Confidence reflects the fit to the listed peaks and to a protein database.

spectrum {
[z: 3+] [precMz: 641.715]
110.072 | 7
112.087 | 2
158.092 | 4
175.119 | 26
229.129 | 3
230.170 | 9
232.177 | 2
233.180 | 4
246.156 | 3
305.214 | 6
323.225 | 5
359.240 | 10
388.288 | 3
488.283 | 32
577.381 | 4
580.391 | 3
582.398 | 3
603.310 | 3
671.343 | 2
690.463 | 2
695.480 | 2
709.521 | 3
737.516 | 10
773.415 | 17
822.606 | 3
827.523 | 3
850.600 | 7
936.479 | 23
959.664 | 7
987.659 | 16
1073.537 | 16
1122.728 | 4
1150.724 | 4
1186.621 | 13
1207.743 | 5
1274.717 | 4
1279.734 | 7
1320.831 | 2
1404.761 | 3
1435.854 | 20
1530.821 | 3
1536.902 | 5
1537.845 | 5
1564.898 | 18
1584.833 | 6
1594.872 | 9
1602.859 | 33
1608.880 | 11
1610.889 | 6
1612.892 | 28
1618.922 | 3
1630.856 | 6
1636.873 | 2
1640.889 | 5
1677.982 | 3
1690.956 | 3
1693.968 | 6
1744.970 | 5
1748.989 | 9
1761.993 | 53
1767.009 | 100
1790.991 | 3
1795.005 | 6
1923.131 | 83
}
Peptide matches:
#1 [+304.2071]-K[+304.2071]LHYGLDEIAR, high, 99%
PTMs: a TMTpro tag on the N-terminus and a TMTpro tag on K1 | Formula: C75[13C]14H145N19[15N]4O23 | Monoisotopic mass: 1922.1235 Da | Explained intensity: 50%
Interpreted peaks:
| m/z | ion |
|---|---|
| 175.119 | y1 |
| 246.156 | y2 |
| 359.240 | y3 |
| 488.283 | y4 |
| 603.310 | y5 |
| 773.415 | y7 |
| 936.479 | y8 |
| 1073.537 | y9 |
| 1186.621 | y10 |
| 737.516 | b1 |
| 850.600 | b2 |
| 987.659 | b3 |
| 1150.724 | b4 |
| 1207.743 | b5 |
| 1320.831 | b6 |
| 1435.854 | b7 |
| 1564.898 | b8 |
| 1677.982 | b9 |
| 158.092 | y1-NH3 |
| 229.129 | y2-NH3 |
| 709.521 | a1 |
| 822.606 | a2 |
| 959.664 | a3 |
| 1122.728 | a4 |
| 1536.902 | a8 |
| 1923.131 | parent |
| 110.072 | immonium H |
| 112.087 | immonium R-NH3 |
| 305.214 | cleaved tag |

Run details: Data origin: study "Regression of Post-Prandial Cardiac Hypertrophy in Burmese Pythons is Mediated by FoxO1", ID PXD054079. The sample derives from Python bivittatus. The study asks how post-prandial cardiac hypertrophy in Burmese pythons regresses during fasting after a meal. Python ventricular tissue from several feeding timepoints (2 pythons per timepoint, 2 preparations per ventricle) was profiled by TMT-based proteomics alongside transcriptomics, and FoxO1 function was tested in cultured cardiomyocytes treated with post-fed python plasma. Cleavage enzyme: trypsin. Mass spectrometer: Q Exactive HF-X. Charge deconvolution was applied to those fragments whose charge was readable.